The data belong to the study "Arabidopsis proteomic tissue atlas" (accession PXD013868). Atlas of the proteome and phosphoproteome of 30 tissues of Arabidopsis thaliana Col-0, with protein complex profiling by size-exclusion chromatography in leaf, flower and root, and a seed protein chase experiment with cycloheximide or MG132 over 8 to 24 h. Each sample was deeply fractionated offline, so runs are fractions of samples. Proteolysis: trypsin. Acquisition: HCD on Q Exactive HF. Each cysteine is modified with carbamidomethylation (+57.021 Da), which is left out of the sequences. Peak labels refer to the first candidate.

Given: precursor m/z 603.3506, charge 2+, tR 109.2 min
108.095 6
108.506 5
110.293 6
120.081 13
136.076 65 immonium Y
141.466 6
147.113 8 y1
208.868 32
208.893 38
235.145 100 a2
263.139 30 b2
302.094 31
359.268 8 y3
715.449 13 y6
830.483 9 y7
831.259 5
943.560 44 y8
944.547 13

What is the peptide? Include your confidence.
  YVLDLGWIVK (99%)

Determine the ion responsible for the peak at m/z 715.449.
The ion y6 accounts for m/z 715.449: the last 6 residues (LGWIVK), charge 1+.

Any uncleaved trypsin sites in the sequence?
No site was missed.

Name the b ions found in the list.
b2.